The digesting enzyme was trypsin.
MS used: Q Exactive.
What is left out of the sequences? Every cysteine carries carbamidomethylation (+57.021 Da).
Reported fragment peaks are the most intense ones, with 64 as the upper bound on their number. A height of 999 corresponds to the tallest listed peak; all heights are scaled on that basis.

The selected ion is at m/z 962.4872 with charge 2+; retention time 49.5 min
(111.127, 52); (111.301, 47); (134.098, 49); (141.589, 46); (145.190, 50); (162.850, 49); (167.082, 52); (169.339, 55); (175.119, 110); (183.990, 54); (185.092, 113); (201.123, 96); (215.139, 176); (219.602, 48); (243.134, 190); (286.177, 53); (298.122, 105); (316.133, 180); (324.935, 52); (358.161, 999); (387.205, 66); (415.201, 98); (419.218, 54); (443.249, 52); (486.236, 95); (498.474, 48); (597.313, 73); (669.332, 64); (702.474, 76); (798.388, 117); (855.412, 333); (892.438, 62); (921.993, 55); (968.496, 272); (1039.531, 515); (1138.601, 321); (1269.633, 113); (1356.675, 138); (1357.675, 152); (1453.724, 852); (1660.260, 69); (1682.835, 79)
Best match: IEDLPSMVALGNSFFQR - 99%
Mods: none
Formula: C86H134N22O26S
Monoisotopic mass: 1922.9560 Da
Matched intensity: 80%
Assignments:
(111.127, 52) "n/a"; (111.301, 47) "n/a"; (134.098, 49) "n/a"; (141.589, 46) "n/a"; (145.190, 50) "n/a"; (162.850, 49) "n/a"; (167.082, 52) "internal PS-H2O"; (169.339, 55) "n/a"; (175.119, 110) "y1"; (183.990, 54) "n/a"; (185.092, 113) "internal PS"; (201.123, 96) "n/a"; (215.139, 176) "a2"; (219.602, 48) "n/a"; (243.134, 190) "b2"; (286.177, 53) "n/a"; (298.122, 105) "internal PSM-H2O"; (316.133, 180) "internal PSM"; (324.935, 52) "n/a"; (358.161, 999) "b3"; (387.205, 66) "n/a"; (415.201, 98) "internal PSMV"; (419.218, 54) "n/a"; (443.249, 52) "n/a"; (486.236, 95) "internal PSMVA"; (498.474, 48) "n/a"; (597.313, 73) "y4"; (669.332, 64) "n/a"; (702.474, 76) "n/a"; (798.388, 117) "y6"; (855.412, 333) "y7"; (892.438, 62) "n/a"; (921.993, 55) "n/a"; (968.496, 272) "y8"; (1039.531, 515) "y9"; (1138.601, 321) "y10"; (1269.633, 113) "y11"; (1356.675, 138) "y12"; (1357.675, 152) "y12 iso1"; (1453.724, 852) "y13"; (1660.260, 69) "n/a"; (1682.835, 79) "n/a"